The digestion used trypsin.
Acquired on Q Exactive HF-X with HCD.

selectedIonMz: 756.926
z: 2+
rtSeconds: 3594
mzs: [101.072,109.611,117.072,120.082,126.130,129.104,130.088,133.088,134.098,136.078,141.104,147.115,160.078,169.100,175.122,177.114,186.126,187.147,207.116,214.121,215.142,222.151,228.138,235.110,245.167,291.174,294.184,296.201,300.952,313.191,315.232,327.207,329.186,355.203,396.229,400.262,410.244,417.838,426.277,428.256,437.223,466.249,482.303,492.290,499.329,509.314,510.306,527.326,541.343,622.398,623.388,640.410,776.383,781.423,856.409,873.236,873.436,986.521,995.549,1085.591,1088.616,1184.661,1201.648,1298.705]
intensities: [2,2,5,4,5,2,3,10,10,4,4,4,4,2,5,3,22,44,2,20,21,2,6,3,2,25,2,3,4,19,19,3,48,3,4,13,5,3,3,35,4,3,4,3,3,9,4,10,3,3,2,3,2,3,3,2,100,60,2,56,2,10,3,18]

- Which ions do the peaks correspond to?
  y(1) (175.122); y(4) (466.249); y(6) (776.383); y(7) (873.436); y(7)++ (437.223); y(8) (986.521); y(9) (1085.591); y(10) (1184.661); y(11) (1298.705); b(2) (215.142); b(3) (329.186); b(4) (428.256); b(5) (527.326); b(6) (640.410); y(7)-NH3 (856.409); b(4)-H2O (410.244); b(5)-H2O (509.314); b(6)-H2O (622.398); b(6)-NH3 (623.388); a(2) (187.147); a(4) (400.262); a(5) (499.329); int NV-CO (186.126); int YA-CO (207.116); int NV (214.121); int IN (228.138); int YA (235.110); int NVV (313.191); int INV (327.207); int INVV (426.277); imm(F) (120.082); imm(Y) (136.078)

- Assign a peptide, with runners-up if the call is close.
  TINVVLPYFGYAR (99%)

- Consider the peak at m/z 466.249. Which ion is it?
  m/z 466.249: y(4), the last 4 residues (GYAR), charge 1+.

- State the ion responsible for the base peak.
  The peak at m/z 873.436 belongs to y(7), i.e. the last 7 residues (PYFGYAR), charge 1+.

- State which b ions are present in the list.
  b2, b3, b4, b5 and b6.

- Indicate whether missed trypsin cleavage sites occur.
  None present.